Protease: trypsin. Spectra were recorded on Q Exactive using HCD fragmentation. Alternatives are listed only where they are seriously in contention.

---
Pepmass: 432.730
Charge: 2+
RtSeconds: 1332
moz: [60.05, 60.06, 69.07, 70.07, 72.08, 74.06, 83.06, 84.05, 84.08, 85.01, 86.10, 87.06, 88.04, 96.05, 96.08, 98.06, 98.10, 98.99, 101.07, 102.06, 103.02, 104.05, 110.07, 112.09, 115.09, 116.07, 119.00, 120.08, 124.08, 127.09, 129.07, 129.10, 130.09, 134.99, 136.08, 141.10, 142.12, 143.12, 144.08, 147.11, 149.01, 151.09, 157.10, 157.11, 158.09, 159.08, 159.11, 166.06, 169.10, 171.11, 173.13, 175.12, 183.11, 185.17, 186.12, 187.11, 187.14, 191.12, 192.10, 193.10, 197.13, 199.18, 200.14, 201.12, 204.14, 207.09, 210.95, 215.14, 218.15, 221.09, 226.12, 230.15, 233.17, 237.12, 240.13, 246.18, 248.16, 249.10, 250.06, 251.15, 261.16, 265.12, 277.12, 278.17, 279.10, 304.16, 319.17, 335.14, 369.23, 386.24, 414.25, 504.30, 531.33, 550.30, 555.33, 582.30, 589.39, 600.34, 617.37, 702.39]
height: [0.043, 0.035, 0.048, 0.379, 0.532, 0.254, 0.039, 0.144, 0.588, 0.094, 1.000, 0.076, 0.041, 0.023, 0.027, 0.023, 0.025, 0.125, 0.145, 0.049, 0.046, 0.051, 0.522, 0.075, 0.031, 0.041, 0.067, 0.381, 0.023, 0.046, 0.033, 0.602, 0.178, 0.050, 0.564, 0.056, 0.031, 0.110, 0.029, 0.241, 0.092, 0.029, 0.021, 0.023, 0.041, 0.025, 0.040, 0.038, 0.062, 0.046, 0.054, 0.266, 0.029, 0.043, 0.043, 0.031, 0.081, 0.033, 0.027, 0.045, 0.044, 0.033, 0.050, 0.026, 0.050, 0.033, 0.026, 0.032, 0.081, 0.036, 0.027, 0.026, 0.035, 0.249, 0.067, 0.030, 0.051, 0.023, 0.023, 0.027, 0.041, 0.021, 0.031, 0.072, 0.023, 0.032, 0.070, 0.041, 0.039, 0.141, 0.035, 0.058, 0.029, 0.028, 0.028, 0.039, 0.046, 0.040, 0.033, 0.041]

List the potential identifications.
  TYDVPAAK [90%]

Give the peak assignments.
70.07 is imm. P, 72.08 is imm. V, 74.06 is a1, 84.08 is imm. K-NH3, 88.04 is imm. D, 129.10 is y1-H2O, 130.09 is y1-NH3, 136.08 is imm. Y, 147.11 is y1, 200.14 is y2-H2O, 201.12 is y2-NH3, 218.15 is y2, 237.12 is a2, 240.13 is int PAA, 265.12 is b2, 386.24 is y4, 600.34 is y6

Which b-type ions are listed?
b2.